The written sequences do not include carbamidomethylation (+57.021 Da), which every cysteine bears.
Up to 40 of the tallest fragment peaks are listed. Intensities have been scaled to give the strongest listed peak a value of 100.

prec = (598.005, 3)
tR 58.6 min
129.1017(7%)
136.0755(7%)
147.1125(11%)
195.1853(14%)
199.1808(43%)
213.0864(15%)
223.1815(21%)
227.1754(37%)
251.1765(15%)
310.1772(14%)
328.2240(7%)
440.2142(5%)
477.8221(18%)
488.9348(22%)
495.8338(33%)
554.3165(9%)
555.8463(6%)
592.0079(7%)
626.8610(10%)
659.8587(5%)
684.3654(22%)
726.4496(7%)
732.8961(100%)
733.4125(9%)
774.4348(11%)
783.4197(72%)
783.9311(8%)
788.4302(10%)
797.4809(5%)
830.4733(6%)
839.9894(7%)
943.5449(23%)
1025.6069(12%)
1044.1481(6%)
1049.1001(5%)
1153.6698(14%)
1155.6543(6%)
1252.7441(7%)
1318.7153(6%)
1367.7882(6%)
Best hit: LLTPDVQDIARFLYK, firm
Modified residues: none; Elemental formula: C84H134N20O23; Theoretical neutral mass: 1790.9931 Da; Backbone bonds with an ion: 6 of 14; Measured neutral mass: 1790.993 Da; Residues the ladder does not order: V6-L13
Fragment assignments:
129.1017 y1-H2O
136.0755 immonium Y
147.1125 y1
199.1808 a2
213.0864 int PD
227.1754 b2
310.1772 y2
328.2240 b3
440.2142 int PDVQ
488.9348 y12 3+
592.0079 p-H2O 3+
626.8610 y10 2+
684.3654 y11 2+
732.8961 y12 2+
733.4125 b13-NH3 2+
783.4197 y13 2+

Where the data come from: The sample was sourced from Homo sapiens. Cleavage enzyme: trypsin. Fragmented by HCD.